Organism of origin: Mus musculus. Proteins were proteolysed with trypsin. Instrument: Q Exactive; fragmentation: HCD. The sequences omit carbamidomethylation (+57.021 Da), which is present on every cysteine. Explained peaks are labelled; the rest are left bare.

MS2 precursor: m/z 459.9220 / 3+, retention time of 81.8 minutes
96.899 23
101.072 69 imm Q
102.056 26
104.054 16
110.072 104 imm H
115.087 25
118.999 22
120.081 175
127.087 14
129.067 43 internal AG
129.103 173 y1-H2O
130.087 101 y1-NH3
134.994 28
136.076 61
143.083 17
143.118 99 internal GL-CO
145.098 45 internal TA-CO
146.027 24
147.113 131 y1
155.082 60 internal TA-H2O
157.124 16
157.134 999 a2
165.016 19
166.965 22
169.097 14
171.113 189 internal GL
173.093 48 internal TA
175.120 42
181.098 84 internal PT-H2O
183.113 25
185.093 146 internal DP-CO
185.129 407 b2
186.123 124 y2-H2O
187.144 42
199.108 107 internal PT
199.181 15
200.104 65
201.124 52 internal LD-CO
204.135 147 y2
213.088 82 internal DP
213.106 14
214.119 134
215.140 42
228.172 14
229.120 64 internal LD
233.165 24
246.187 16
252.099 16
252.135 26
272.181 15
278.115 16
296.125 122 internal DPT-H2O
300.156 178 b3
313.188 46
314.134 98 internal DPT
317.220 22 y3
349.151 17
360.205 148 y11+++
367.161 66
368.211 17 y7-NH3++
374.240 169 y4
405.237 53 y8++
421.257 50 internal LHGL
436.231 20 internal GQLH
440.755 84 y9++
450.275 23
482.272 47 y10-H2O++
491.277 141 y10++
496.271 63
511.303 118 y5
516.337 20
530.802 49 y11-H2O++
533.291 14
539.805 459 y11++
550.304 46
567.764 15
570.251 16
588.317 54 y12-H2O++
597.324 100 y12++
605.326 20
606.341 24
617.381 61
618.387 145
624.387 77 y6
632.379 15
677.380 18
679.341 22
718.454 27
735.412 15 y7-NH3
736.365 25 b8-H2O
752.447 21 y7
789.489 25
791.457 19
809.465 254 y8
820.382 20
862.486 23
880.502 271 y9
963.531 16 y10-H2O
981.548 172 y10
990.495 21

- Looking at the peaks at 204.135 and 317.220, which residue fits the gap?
  The gap amounts to 113.085; the matching residue is leucine or isoleucine (L/I) at residue mass 113.084.

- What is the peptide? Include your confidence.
  ALDPTAGQLHGLGK
Confidence: secure
Runners-up: n/a